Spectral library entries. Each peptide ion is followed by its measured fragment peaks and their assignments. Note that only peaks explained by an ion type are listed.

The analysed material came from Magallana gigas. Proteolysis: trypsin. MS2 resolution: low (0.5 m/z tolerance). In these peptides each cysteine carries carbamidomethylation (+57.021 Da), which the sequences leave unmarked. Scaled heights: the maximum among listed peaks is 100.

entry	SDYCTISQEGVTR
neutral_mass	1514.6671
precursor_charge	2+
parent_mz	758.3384
pico 276.23 intens. 10 [y2],
pico 357.33 intens. 22 [y3-18],
pico 432.33 intens. 14 [y4],
pico 561.30 intens. 16 [y5],
pico 610.36 intens. 8 [b5-17],
pico 657.63 intens. 36 [y11^2+],
pico 671.35 intens. 14 [y6-18],
pico 689.41 intens. 20 [y6],
pico 722.39 intens. 27 [b6-18],
pico 723.36 intens. 16 [b6-18 isotope],
pico 740.58 intens. 50 [b6],
pico 749.28 intens. 23 [parent-18^2+],
pico 750.20 intens. 100 [parent-17^2+],
pico 776.45 intens. 76 [y7],
pico 777.44 intens. 30 [y7 isotope],
pico 889.55 intens. 14 [y8],
pico 990.51 intens. 19 [y9],
pico 1084.40 intens. 11 [b9],
pico 1240.56 intens. 12 [b11]
Posterior probability: 99%

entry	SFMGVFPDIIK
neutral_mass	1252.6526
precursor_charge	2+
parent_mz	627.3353
pico 207.14 intens. 5 [a2],
pico 235.16 intens. 8 [b2],
pico 405.27 intens. 5 [b4-18],
pico 423.30 intens. 6 [b4],
pico 494.27 intens. 8 [a5],
pico 504.29 intens. 14 [b5-18],
pico 510.36 intens. 33 [y9^2+],
pico 522.31 intens. 30 [b5],
pico 585.40 intens. 14 [y5],
pico 618.01 intens. 100 [parent-18^2+],
pico 669.49 intens. 11 [b6],
pico 732.50 intens. 78 [y6],
pico 733.54 intens. 5 [y6 isotope],
pico 738.40 intens. 6 [a7],
pico 831.54 intens. 10 [y7],
pico 888.56 intens. 31 [y8],
pico 1019.51 intens. 18 [y9]
Posterior probability: 99%

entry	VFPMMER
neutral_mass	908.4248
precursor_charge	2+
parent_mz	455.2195
pico 219.10 intens. 26 [a2],
pico 247.15 intens. 33 [b2],
pico 332.30 intens. 100 [y5^2+],
pico 405.74 intens. 2 [y6^2+],
pico 663.30 intens. 99 [y5],
pico 664.27 intens. 24 [y5 isotope]
Posterior probability: 99%

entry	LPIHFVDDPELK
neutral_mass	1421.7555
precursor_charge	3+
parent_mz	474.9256
pico 260.29 intens. 8 [y2],
pico 354.40 intens. 5 [b6^2+],
pico 411.84 intens. 4 [b7^2+],
pico 437.48 intens. 37 [y11^3+],
pico 461.39 intens. 3 [b4],
pico 462.48 intens. 1 [b4 isotope],
pico 486.34 intens. 21 [y4],
pico 487.34 intens. 4 [y4 isotope],
pico 550.51 intens. 5 [y9^2+],
pico 582.47 intens. 12 [b10^2+],
pico 601.33 intens. 3 [y5],
pico 607.00 intens. 22 [y10^2+],
pico 646.52 intens. 3 [y11-18^2+],
pico 655.55 intens. 100 [y11^2+],
pico 707.48 intens. 1 [b6],
pico 716.39 intens. 10 [y6],
pico 717.38 intens. 4 [y6 isotope],
pico 815.50 intens. 2 [y7],
pico 937.55 intens. 2 [b8],
pico 938.51 intens. 1 [b8 isotope],
pico 962.50 intens. 2 [y8],
pico 963.63 intens. 1 [y8 isotope]
Posterior probability: 99%

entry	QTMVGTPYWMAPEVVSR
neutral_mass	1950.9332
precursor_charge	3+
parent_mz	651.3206
pico 343.78 intens. 17 [y6^2+],
pico 379.37 intens. 7 [y7^2+],
pico 460.38 intens. 9 [y4 or b4],
pico 532.84 intens. 20 [b9^2+],
pico 537.95 intens. 100 [y9^2+],
pico 589.38 intens. 9 [y5],
pico 598.41 intens. 28 [b10^2+],
pico 600.26 intens. 6 [b6-18],
pico 618.39 intens. 8 [b6],
pico 624.94 intens. 19 [b11-18^2+],
pico 633.91 intens. 86 [b11^2+],
pico 668.03 intens. 13 [y11^2+],
pico 686.39 intens. 75 [y6],
pico 687.36 intens. 25 [y6 isotope],
pico 757.46 intens. 27 [y7],
pico 758.43 intens. 10 [y7 isotope],
pico 846.01 intens. 7 [b15^2+],
pico 878.44 intens. 5 [b8],
pico 888.42 intens. 9 [y8],
pico 1064.45 intens. 6 [b9],
pico 1065.53 intens. 4 [b9 isotope],
pico 1074.47 intens. 20 [y9],
pico 1075.42 intens. 14 [y9 isotope],
pico 1195.43 intens. 4 [b10],
pico 1266.54 intens. 5 [b11],
pico 1267.68 intens. 4 [b11 isotope]
Posterior probability: 99%